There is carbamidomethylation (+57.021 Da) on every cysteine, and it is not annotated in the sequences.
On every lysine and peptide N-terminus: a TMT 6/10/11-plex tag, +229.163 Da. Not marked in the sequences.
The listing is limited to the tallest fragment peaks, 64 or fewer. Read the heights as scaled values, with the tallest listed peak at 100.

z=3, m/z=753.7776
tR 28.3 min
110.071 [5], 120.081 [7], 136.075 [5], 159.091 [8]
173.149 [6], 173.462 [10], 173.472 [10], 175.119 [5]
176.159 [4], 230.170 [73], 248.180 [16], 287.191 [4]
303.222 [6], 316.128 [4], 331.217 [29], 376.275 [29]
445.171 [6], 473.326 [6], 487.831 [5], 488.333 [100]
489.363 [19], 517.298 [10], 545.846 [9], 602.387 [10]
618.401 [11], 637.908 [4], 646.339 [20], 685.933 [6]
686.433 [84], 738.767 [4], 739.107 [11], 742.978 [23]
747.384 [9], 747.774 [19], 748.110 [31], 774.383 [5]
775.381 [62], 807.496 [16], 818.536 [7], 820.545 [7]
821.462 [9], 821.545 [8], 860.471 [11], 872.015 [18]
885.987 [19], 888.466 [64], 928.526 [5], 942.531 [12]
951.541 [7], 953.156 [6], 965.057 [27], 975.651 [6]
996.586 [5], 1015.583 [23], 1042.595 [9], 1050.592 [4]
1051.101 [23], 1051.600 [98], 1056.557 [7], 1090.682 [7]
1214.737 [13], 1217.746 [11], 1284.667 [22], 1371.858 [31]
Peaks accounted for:
* 376.28 = y1 +K
* 489.36 = y2 +L
* 618.40 = y3 +E
* 975.65 = y4 +K
* 488.33 = y4²⁺
* 1090.68 = y5 +D
* 545.85 = y5²⁺
* 602.39 = y6²⁺ +L
* 637.91 = y7²⁺ +A
* 1371.86 = y8 +P
* 686.43 = y8²⁺
* 742.98 = y9²⁺ +I
* 807.50 = y10²⁺ +E
* 872.02 = y11²⁺ +E
* 965.06 = y12²⁺ +W
* 331.22 = b1 +T
* 517.30 = b2 +W
* 646.34 = b3 +E
* 775.38 = b4 +E
* 888.47 = b5 +I
* 1056.56 = b7 +PA
* 1284.67 = b9 +LD
* 821.46 = b10²⁺ +K
* 885.99 = b11²⁺ +E
* 942.53 = b12²⁺ +L
* 303.22 = a1
* 747.38 = a4
* 860.47 = a5
* 747.77 = precursor-H2O³⁺
* 316.13 = int. WE
* 445.17 = int. WEE
* 159.09 = Imm-W
* 230.17 = tag ion
* 748.11 = precursor-H2O³⁺ M+1
ID: TWEEIPALDKELK (confidence 99%)
Modified residues: only the fixed ones
Formula: C96[13C]12H174N19[15N]3O29
Theoretical neutral mass: 2258.3131 Da
Error: -0.9 ppm
Intensity explained: 71%
Cleavages seen: 12 of 12
Protein: Maltose/maltodextrin-binding periplasmic protein (malE, P0AEX9)
Location: 154-166
Observed mass: 2258.311 Da
Residues the ladder does not order: none

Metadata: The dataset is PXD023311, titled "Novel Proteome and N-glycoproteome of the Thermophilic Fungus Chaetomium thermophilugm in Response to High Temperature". The sample is from Thermochaetoides thermophila. The sample: strain: CGMCC 3.17990; material: mycelium; medium: CCM medium; time: 3 days growth; temperature: 30, 50 and 55 °C mixed in one TMT set; fraction: 1. Enzyme: trypsin. Fragmentation: HCD; instrument: Q Exactive Plus.